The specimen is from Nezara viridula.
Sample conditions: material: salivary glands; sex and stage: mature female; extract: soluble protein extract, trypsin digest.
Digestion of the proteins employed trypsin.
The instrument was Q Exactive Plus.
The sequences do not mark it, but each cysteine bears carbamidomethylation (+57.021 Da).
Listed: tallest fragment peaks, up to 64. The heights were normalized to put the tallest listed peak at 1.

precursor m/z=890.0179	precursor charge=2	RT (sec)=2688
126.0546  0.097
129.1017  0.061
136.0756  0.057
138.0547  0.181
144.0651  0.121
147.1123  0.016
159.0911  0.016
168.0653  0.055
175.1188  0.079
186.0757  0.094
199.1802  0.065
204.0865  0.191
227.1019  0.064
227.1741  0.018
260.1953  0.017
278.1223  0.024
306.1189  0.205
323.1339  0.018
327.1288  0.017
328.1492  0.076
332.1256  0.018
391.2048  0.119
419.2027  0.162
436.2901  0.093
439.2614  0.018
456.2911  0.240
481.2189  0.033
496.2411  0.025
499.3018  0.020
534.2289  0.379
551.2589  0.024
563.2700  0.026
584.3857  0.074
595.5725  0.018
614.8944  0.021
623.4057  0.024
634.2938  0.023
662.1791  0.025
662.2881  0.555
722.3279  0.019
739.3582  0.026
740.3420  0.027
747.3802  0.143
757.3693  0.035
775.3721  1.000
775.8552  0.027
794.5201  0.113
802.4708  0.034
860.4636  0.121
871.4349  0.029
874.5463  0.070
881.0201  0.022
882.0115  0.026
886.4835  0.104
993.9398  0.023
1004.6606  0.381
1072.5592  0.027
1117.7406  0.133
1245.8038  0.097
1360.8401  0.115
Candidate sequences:
1) (-17.03)-QGHLDQLLPPLKPLAR 0.99
PTMs: cyclisation to pyroglutamate on the N-terminus; Formula: C82H135N23O21; Calculated mass: 1778.0203 Da; Precursor mass error: +0.5 ppm; Backbone bonds with an ion: 9 of 15; Organism: Nezara viridula; Measured neutral mass: 1778.021 Da
Explained peaks: 175.1188 y1 | 456.2911 y4 | 584.3857 y5 | 794.5201 y7 | 1004.6606 y9 | 1117.7406 y10 | 1245.8038 y11 | 623.4057 y11++ | 1360.8401 y12 | 306.1189 b3 | 419.2027 b4 | 534.2289 b5 | 662.2881 b6 | 775.3721 b7 | 439.2614 y4-NH3 | 874.5463 y8-NH3 | 614.8944 y11-NH3++ | 871.4349 b8-NH3 | 278.1223 a3 | 391.2048 a4 | 634.2938 a6 | 747.3802 a7 | 199.1802 internal-LL-CO | 227.1741 internal-LL | 436.2901 internal-PPLK